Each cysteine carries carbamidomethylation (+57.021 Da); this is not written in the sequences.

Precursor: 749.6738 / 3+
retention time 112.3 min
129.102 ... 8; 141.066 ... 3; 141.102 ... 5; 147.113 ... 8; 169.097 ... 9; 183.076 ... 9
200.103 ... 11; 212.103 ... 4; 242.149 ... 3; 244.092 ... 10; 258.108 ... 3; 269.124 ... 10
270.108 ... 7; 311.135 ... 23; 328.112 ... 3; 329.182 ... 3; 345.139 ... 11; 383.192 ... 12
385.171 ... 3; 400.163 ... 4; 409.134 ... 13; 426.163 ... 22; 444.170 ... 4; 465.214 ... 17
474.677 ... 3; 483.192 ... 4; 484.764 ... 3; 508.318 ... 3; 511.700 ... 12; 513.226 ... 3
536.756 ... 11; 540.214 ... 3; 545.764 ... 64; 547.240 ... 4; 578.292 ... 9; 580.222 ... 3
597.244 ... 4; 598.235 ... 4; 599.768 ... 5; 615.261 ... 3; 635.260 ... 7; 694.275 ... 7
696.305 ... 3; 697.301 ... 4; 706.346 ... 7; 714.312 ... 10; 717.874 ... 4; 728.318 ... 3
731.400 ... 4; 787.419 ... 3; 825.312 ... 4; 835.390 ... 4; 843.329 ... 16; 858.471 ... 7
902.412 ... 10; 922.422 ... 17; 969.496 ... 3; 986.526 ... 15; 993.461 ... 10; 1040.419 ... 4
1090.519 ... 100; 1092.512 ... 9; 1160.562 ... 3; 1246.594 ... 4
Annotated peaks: 129.102 y1-H2O, 141.102 internal-PA-CO, 147.113 y1, 169.097 internal-PA, 183.076 b2-H2O, 242.149 internal-QI, 244.092 internal-QD, 258.108 internal-EQ, 269.124 internal-PGN, 270.108 internal-DPG, 311.135 b3-H2O, 329.182 internal-QIS, 345.139 internal-TQD, 385.171 internal-PASE, 400.163 internal-PGNM, 426.163 b4-H2O, 444.170 b4, 465.214 y4, 513.226 internal-PASEQ, 536.756 y10-H2O^2, 545.764 y10^2, 578.292 y5, 580.222 b6-H2O, 598.235 b6, 694.275 b7-H2O, 706.346 y6, 825.312 b8-H2O, 835.390 y7, 843.329 b8, 902.412 y18^2, 922.422 y8, 993.461 y9, 1040.419 b11-H2O, 1090.519 y10, 1246.594 y12
Candidate peptides: {"[+42.0106]-GTQDPGNMGTGVPASEQISCAK": "99%"}
Chemical formula: C90H147N27O36S2 | Monoisotopic mass: 2245.9943 Da | Matched intensity: 73% | From protein: Non-lysosomal glucosylceramidase (GBA2, Q9HCG7) | Protein positions: 2-23 | Protein's organism: Homo sapiens

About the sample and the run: Sample origin: Homo sapiens. Conditions of this sample: material: colorectal tissue, microdissected cells (FFPE); clinical group: normal mucosa. The digestion used trypsin. The technique used to fragment the peptides was HCD.